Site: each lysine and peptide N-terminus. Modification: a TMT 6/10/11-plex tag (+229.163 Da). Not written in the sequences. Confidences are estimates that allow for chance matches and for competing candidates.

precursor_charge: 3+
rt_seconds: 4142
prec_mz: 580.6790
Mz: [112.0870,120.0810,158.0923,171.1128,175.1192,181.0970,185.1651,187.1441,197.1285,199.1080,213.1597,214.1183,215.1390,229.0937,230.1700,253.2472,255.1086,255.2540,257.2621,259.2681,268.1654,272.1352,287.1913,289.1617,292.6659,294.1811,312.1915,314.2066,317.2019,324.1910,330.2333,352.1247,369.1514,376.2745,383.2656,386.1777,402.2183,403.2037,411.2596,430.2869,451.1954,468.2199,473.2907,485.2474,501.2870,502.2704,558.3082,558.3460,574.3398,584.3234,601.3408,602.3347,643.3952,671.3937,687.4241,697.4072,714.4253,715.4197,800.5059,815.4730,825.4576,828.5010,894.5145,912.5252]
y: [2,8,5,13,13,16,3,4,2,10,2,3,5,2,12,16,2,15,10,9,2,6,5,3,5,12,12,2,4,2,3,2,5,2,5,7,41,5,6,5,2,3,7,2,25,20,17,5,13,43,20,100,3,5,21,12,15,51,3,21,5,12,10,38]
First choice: GDVTILPTLVVNNR (prob. 99%)
Precursor error: +0.4 ppm
Bond coverage: 13 of 13
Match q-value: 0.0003
Assignments: R-NH3 immonium at 112.0870, y(1)-NH3 at 158.0923, internal-PT-CO at 171.1128, y(1) at 175.1192, internal-PT-H2O at 181.0970, internal-LV-CO at 185.1651, internal-TI-CO at 187.1441, internal-TI-H2O at 197.1285, internal-PT at 199.1080, internal-LV at 213.1597, internal-VN at 214.1183, internal-TI at 215.1390, internal-NN at 229.0937, intact tag at 230.1700, y(2)-NH3 at 272.1352, b(1) at 287.1913, y(2) at 289.1617, internal-LPT-H2O at 294.1811, internal-LPT at 312.1915, internal-VTI at 314.2066, y(3)-NH3 at 386.1777, b(2) at 402.2183, y(3) at 403.2037, internal-PTLV at 411.2596, a(3) at 473.2907, y(4)-NH3 at 485.2474, b(3) at 501.2870, y(4) at 502.2704, a(4) at 574.3398, b(4)-H2O at 584.3234, y(5) at 601.3408, b(4) at 602.3347, a(5) at 687.4241, b(5)-H2O at 697.4072, y(6) at 714.4253, b(5) at 715.4197, a(6) at 800.5059, y(7) at 815.4730, b(6) at 828.5010, y(8)-H2O at 894.5145, y(8) at 912.5252

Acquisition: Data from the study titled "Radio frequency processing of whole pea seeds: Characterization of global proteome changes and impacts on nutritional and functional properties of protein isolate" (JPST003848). Organism: Lathyrus oleraceus subsp. oleraceus. Sample conditions: material: seed protein isolate. Proteins were cut into peptides with trypsin. Mass spectrometer: Q Exactive.